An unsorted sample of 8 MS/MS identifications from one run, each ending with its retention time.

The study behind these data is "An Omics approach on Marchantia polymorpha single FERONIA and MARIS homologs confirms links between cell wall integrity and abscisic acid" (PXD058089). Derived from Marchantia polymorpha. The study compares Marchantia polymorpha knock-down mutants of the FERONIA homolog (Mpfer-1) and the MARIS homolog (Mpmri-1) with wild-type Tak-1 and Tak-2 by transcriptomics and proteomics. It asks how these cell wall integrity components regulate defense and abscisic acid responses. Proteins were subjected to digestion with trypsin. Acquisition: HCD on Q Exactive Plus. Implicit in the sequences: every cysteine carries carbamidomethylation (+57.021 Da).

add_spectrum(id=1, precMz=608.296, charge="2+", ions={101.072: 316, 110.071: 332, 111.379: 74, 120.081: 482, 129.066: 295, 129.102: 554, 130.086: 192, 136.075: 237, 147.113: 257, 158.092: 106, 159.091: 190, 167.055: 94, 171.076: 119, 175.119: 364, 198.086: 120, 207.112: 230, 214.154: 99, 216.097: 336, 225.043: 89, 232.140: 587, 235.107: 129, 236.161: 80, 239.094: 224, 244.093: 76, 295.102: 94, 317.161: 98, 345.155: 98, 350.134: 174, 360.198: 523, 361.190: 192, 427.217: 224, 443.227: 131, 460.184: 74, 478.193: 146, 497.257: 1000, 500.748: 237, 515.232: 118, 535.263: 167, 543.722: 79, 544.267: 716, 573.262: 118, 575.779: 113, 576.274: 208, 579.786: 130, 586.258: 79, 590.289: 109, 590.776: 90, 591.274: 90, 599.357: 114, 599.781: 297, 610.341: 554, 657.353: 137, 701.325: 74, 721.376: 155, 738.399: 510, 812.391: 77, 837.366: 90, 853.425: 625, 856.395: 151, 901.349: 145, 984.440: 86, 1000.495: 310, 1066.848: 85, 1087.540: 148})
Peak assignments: [(101.072, "a2"), (110.071, "immonium H"), (120.081, "immonium F"), (129.066, "b2"), (158.092, "y1-NH3"), (175.119, "y1"), (198.086, "b3-H2O"), (207.112, "internal-SF-CO"), (216.097, "b3"), (232.140, "y2"), (235.107, "internal-SF"), (244.093, "internal-DQ"), (345.155, "b4-H2O"), (350.134, "internal-SFD"), (360.198, "y3"), (361.190, "y6-NH3(2+)"), (427.217, "y7(2+)"), (460.184, "b5-H2O"), (478.193, "b5"), (497.257, "y4"), (500.748, "y8(2+)"), (535.263, "y9-H2O(2+)"), (544.267, "y9(2+)"), (579.786, "y10(2+)"), (599.781, "prec-NH3(2+)"), (610.341, "y5"), (701.325, "b7-H2O"), (721.376, "y6-NH3"), (738.399, "y6"), (853.425, "y7"), (856.395, "b8"), (1000.495, "y8")]
Assignment: GASFDQLHQGR, 99%
Recorded at 31.8 min

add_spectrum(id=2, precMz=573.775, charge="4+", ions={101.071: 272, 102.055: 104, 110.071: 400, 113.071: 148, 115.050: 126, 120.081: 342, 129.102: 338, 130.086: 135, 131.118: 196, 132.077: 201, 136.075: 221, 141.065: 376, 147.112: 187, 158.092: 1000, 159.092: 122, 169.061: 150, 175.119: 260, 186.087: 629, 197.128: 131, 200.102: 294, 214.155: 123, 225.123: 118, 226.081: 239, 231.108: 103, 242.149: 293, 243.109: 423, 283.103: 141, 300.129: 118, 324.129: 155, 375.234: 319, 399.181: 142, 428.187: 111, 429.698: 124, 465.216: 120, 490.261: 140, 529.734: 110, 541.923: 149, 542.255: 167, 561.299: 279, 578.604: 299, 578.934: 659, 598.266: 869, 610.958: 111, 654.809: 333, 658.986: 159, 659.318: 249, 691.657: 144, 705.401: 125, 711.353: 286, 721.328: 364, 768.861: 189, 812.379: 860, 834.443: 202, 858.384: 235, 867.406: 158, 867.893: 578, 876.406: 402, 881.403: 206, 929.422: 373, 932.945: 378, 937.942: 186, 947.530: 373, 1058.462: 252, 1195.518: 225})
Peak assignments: [(101.071, "immonium Q"), (102.055, "immonium E"), (110.071, "immonium H"), (158.092, "a2"), (169.061, "b2-NH3"), (175.119, "y1"), (186.087, "b2"), (214.155, "internal-QL-CO"), (242.149, "internal-QL"), (243.109, "internal-NQ"), (283.103, "b3-NH3"), (300.129, "b3"), (375.234, "y3"), (399.181, "y10(3+)"), (428.187, "b4"), (429.698, "y7(2+)"), (465.216, "y8(2+)"), (490.261, "y4"), (529.734, "y9(2+)"), (541.923, "y14(3+)"), (542.255, "y14(3+) 13C"), (561.299, "y5"), (598.266, "y10(2+)"), (654.809, "y11(2+)"), (711.353, "y12(2+)"), (721.328, "y6"), (768.861, "y13(2+)"), (812.379, "y14(2+)"), (858.384, "y7"), (867.406, "y15-H2O(2+)"), (867.893, "y15-NH3(2+)"), (876.406, "y15(2+)"), (929.422, "y8"), (932.945, "y16(2+)"), (1058.462, "y9"), (1195.518, "y10")]
Assignment: NANQLQSDLIHEAHCADLSR, 99%
Recorded at 73.0 min

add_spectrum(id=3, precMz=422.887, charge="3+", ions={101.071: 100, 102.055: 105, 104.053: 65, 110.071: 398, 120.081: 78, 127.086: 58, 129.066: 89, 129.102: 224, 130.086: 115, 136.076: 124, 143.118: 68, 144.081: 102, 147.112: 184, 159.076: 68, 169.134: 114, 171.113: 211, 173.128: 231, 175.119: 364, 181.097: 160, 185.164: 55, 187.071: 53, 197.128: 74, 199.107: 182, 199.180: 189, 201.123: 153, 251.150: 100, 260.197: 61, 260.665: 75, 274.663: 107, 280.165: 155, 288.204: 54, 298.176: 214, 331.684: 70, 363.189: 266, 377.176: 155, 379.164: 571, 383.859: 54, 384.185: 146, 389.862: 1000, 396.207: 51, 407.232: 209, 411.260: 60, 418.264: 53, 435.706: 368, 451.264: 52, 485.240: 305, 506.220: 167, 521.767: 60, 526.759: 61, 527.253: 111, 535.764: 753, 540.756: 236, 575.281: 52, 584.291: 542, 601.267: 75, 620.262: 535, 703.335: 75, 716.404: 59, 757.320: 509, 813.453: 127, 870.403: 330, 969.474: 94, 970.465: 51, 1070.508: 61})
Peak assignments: [(102.055, "immonium E"), (110.071, "immonium H"), (169.134, "a2"), (171.113, "internal-PT-CO"), (173.128, "internal-TV-CO"), (175.119, "y1"), (181.097, "internal-PT-H2O"), (197.128, "b2"), (199.107, "internal-PT"), (201.123, "internal-TV"), (251.150, "internal-LH"), (280.165, "b3-H2O"), (298.176, "b3"), (377.176, "y3"), (379.164, "y6(2+)"), (389.862, "y10(3+)"), (411.260, "internal-PTVL"), (435.706, "y7(2+)"), (451.264, "internal-TVLH"), (485.240, "y8(2+)"), (506.220, "y4"), (526.759, "y9-H2O(2+)"), (527.253, "y9-NH3(2+)"), (535.764, "y9(2+)"), (575.281, "y10-H2O(2+)"), (584.291, "y10(2+)"), (620.262, "y5"), (757.320, "y6"), (870.403, "y7"), (969.474, "y8")]
Assignment: VPTVLHNESDR, 99%
Recorded at 29.8 min

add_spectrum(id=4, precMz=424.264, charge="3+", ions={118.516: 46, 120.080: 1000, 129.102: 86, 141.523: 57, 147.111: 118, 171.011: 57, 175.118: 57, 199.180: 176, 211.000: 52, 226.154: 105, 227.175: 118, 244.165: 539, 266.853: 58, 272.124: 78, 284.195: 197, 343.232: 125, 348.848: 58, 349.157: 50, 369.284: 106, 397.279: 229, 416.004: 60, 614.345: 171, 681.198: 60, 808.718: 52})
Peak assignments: [(120.080, "immonium F"), (129.102, "y1-H2O"), (147.111, "y1"), (199.180, "a2"), (226.154, "y2-H2O"), (227.175, "b2"), (244.165, "y2"), (272.124, "internal-GDV"), (284.195, "internal-ILG"), (343.232, "y3"), (369.284, "a4"), (397.279, "b4"), (614.345, "y6")]
Assignment: IILGLFGDVVPK, 98%
Recorded at 92.0 min

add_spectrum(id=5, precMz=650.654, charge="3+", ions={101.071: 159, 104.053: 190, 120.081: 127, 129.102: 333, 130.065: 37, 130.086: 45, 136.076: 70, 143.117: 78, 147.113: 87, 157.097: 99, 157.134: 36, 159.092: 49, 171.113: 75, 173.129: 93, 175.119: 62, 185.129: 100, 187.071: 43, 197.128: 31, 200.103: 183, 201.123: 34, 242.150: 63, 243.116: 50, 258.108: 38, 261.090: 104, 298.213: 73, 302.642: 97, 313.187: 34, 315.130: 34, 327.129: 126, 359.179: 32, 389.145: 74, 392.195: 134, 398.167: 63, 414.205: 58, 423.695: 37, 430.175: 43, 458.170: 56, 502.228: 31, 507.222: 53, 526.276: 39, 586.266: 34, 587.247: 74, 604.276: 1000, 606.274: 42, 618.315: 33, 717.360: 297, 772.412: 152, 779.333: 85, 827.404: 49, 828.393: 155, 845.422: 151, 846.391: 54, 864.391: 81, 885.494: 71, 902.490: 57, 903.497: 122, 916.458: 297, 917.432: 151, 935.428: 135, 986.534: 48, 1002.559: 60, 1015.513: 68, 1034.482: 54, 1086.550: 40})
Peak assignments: [(101.071, "immonium Q"), (104.053, "immonium M"), (120.081, "immonium F"), (129.102, "a2"), (130.086, "y1-NH3"), (143.117, "internal-AV-CO"), (147.113, "y1"), (157.097, "b2"), (171.113, "internal-AV"), (200.103, "internal-AQ"), (242.150, "internal-QL"), (258.108, "internal-EQ"), (261.090, "internal-ME"), (302.642, "y5(2+)"), (313.187, "internal-AQL"), (327.129, "internal-PDN"), (359.179, "y6(2+)"), (392.195, "y3"), (414.205, "y7-H2O(2+)"), (458.170, "internal-PDNM"), (507.222, "y4"), (586.266, "y5-H2O"), (587.247, "y5-NH3"), (604.276, "y5"), (717.360, "y6"), (827.404, "y7-H2O"), (828.393, "y7-NH3"), (845.422, "y7"), (846.391, "b8-H2O"), (864.391, "b8"), (916.458, "y8"), (917.432, "b9-H2O"), (935.428, "b9"), (1015.513, "y9"), (1034.482, "b10"), (1086.550, "y10")]
Assignment: GVMEQFTAAVAQLPDNMK, 99%
Likely also present: DAQTIFVFGFR, charge 2, m/z 650.84; its peaks: y1 175.119, b2 187.071, b3 315.130, y4 526.276, y6 772.412, y7 885.494
Recorded at 92.2 min

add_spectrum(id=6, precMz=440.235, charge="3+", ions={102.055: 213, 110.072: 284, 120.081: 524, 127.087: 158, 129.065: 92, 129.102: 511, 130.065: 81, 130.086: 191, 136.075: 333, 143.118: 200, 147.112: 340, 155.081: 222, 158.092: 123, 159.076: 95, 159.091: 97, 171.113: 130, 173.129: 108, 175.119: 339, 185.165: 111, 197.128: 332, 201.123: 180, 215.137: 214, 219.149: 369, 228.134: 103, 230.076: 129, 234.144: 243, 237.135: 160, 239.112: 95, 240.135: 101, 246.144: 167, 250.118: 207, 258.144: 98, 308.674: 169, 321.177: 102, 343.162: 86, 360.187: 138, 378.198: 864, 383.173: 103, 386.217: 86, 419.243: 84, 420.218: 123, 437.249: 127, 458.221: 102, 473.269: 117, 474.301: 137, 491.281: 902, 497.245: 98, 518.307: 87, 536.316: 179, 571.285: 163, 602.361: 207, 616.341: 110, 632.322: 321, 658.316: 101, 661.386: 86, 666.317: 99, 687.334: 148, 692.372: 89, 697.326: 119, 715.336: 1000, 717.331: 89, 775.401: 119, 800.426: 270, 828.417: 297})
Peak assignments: [(102.055, "immonium E"), (127.087, "b2-NH3(2+)"), (129.102, "y1-H2O"), (130.086, "y1-NH3"), (147.112, "y1"), (234.144, "y2"), (240.135, "internal-SGI-H2O"), (246.144, "y5(2+)"), (258.144, "internal-SGI"), (321.177, "y3"), (360.187, "y4-H2O"), (378.198, "y4"), (473.269, "y5-H2O"), (491.281, "y5"), (571.285, "b5"), (658.316, "b6"), (661.386, "y7"), (697.326, "b7-H2O"), (715.336, "b7"), (800.426, "a8"), (828.417, "b8")]
Assignment: LRDEGSGILGSSK, 99%
Recorded at 34.3 min

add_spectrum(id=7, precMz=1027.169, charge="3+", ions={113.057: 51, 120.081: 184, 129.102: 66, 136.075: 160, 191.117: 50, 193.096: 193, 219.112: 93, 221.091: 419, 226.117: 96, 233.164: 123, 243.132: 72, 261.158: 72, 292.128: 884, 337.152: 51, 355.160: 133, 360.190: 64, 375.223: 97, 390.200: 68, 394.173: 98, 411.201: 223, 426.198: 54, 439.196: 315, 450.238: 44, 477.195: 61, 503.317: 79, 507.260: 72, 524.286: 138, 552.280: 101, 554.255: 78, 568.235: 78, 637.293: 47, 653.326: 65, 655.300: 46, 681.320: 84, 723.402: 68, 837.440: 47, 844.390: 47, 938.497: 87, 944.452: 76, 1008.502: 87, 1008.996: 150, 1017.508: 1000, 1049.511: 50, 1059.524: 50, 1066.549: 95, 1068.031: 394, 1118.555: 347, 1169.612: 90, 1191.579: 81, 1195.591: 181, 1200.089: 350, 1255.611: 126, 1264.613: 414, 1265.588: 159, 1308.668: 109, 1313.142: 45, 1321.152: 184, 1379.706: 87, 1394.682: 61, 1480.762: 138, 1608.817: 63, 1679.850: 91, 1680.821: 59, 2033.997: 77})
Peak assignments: [(120.081, "immonium F"), (129.102, "y1-H2O"), (136.075, "immonium Y"), (191.117, "internal-AF-CO"), (193.096, "a2"), (219.112, "internal-AF"), (221.091, "b2"), (226.117, "internal-PQ"), (233.164, "internal-FI-CO"), (243.132, "internal-IE"), (261.158, "internal-FI"), (292.128, "b3"), (337.152, "internal-PQE-H2O"), (355.160, "internal-PQE"), (375.223, "y3"), (390.200, "internal-FIE"), (411.201, "a4"), (426.198, "internal-PQEA"), (439.196, "b4"), (503.317, "y4"), (524.286, "a5"), (552.280, "b5"), (554.255, "internal-PQEAQ"), (653.326, "a6"), (655.300, "internal-PQEAQT"), (681.320, "b6"), (723.402, "y6"), (837.440, "y7"), (844.390, "b7"), (938.497, "y8"), (1008.502, "y18-H2O(2+)"), (1008.996, "y18-NH3(2+)"), (1017.508, "y18(2+)"), (1059.524, "y19-NH3(2+)"), (1066.549, "y9"), (1068.031, "y19(2+)"), (1118.555, "y20(2+)"), (1191.579, "y21-NH3(2+)"), (1195.591, "y10"), (1200.089, "y21(2+)"), (1255.611, "y22-H2O(2+)"), (1264.613, "y22(2+)"), (1308.668, "y11"), (1321.152, "y23(2+)"), (1379.706, "y12"), (1394.682, "y24(2+)"), (1480.762, "y13"), (1608.817, "y14"), (1679.850, "y15"), (2033.997, "y18")]
Assignment: GYAFIEYTTPQEAQTAIEQTNGYKLDK, 99%
Recorded at 84.3 min

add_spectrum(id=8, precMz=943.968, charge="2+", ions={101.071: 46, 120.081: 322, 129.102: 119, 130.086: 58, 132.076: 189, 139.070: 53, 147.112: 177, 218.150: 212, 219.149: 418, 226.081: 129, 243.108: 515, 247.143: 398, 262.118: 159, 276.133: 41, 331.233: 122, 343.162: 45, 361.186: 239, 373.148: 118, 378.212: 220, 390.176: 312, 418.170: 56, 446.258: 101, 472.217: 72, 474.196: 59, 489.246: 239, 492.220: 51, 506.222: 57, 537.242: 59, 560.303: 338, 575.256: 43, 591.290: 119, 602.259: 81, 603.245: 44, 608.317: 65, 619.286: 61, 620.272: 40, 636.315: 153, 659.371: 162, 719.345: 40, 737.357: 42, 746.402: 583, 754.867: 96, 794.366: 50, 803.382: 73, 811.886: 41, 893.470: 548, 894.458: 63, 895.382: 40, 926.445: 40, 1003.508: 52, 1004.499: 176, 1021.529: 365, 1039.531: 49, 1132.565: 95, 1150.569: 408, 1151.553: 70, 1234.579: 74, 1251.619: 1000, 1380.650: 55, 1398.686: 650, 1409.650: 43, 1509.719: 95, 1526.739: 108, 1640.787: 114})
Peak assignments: [(101.071, "immonium Q"), (120.081, "immonium F"), (129.102, "y1-H2O"), (130.086, "y1-NH3"), (147.112, "y1"), (218.150, "y2"), (219.149, "a2"), (243.108, "internal-NQ"), (247.143, "b2"), (262.118, "internal-FN"), (276.133, "internal-QF"), (331.233, "y3"), (343.162, "internal-NDL"), (361.186, "b3"), (390.176, "internal-FNQ"), (446.258, "y4"), (472.217, "b4-NH3"), (489.246, "b4"), (506.222, "internal-QFTE"), (537.242, "internal-FNQF"), (560.303, "y5"), (608.317, "a5"), (619.286, "b5-NH3"), (636.315, "b5"), (659.371, "y6"), (719.345, "b6-H2O"), (737.357, "b6"), (746.402, "y7"), (754.867, "y13-H2O(2+)"), (811.886, "y14-H2O(2+)"), (893.470, "y8"), (1004.499, "y9-NH3"), (1021.529, "y9"), (1132.565, "y10-H2O"), (1150.569, "y10"), (1251.619, "y11"), (1398.686, "y12"), (1509.719, "y13-NH3"), (1526.739, "y13"), (1640.787, "y14")]
Assignment: VFNQFTEQFSVNDLAK, 99%
Recorded at 84.9 min